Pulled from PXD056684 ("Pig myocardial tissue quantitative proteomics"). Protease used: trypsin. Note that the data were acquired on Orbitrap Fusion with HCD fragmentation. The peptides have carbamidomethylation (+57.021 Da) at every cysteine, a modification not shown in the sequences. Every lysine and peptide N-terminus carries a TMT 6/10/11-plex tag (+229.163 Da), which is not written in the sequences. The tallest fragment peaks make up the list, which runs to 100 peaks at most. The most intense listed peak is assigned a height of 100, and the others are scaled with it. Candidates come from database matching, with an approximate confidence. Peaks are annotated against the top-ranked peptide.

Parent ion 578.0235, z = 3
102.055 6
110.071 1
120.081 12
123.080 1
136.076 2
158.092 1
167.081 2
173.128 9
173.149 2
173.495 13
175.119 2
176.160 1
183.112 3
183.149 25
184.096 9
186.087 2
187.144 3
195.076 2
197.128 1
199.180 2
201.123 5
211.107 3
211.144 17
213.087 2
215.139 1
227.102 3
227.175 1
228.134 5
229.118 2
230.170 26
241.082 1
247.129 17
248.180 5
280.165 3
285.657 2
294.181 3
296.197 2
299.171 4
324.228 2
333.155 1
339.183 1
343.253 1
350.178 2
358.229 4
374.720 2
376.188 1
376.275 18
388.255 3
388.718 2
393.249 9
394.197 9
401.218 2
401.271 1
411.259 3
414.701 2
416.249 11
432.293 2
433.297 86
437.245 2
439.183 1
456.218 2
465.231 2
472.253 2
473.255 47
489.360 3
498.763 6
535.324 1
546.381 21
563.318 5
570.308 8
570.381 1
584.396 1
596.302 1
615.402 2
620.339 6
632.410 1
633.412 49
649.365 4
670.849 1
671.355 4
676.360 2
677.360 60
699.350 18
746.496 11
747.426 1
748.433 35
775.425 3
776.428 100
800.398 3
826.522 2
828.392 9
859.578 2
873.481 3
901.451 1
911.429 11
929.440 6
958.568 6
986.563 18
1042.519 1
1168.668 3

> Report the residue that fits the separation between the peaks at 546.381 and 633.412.
Taking the difference yields 87.031, in agreement with serine (S), residue mass 87.032.

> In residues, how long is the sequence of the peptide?
Residue count: 12.

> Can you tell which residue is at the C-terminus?
K = lysine.

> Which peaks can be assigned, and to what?
- 120.081: imm F
- 173.128: internal IS-CO
- 183.112: internal IS-H2O
- 183.149: internal PL-CO
- 197.128: internal VP
- 199.180: internal LI-CO
- 201.123: internal IS
- 211.144: internal PL
- 227.175: internal LI
- 230.170: tag ion
- 324.228: internal PLI
- 376.275: y1
- 388.255: a1
- 411.259: internal PLIS
- 416.249: b1
- 433.297: y2
- 535.324: a2
- 546.381: y3
- 563.318: b2
- 615.402: y4-H2O
- 620.339: b3
- 633.412: y4
- 649.365: a4
- 677.360: b4
- 746.496: y5
- 748.433: a5
- 776.428: b5
- 859.578: y6
- 873.481: b6
- 958.568: a7
- 986.563: b7
- 1168.668: b9-H2O

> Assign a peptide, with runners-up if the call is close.
WFGGVPLISLGK [99%]

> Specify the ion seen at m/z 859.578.
For m/z 859.578, the assignment is y6: the last 6 residues (LISLGK), charge 1+.

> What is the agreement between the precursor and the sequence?
Referenced to the computed m/z of 578.0236, the error is -0.1 ppm.

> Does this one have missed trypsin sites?
There are none.

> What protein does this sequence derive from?
NADH dehydrogenase [ubiquinone] 1 alpha subcomplex subunit 9, mitochondrial (NDUFA9, A0A287AE88), residues 222 to 233 (other genes whose proteins hold it: 12).